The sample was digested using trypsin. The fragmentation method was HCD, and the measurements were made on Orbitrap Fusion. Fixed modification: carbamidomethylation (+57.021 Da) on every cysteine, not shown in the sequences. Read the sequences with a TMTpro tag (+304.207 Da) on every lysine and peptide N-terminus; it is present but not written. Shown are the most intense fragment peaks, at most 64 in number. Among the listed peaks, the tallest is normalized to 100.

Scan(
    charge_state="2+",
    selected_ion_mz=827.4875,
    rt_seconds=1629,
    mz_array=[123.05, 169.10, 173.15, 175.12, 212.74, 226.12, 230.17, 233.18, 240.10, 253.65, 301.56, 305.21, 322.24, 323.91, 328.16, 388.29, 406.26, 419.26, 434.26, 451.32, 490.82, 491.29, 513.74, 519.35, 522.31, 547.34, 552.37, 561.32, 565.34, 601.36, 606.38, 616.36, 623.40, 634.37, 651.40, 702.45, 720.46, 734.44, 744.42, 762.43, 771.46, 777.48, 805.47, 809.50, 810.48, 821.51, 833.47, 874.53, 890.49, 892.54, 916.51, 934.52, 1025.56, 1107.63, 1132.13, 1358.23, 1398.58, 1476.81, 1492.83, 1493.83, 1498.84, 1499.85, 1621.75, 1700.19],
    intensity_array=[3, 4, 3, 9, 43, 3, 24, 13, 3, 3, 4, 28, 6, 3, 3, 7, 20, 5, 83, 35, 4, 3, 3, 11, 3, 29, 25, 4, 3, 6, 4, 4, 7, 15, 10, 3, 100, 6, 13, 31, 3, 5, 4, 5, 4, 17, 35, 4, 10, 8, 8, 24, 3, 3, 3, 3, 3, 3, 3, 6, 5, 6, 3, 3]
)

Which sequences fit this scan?
EISQATPATK (confident)

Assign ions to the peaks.
ion	m/z
y4	720.46
b1	434.26
b5	833.47
y1	451.32
b4	762.43
b2	547.34
cleaved tag	305.21
y2	552.37
b6	934.52
a1	406.26
y5	821.51
b3	634.37
b4-H2O	744.42
a2	519.35
y6	892.54
b6-H2O	916.51
y3	623.40
a4	734.44
a5	805.47
a3	606.38
internal-PA	169.10
b3-H2O	616.36
y6-H2O	874.53
y8	1107.63
y4-H2O	702.45

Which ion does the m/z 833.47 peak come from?
The ion b5 gives the peak at m/z 833.47; it corresponds to the first 5 residues (EISQA), charge 1+.

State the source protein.
G patch domain containing 8 (Gpatch8, A0A8I6G8E6), residues 514 to 523 (shared; other genes: 1).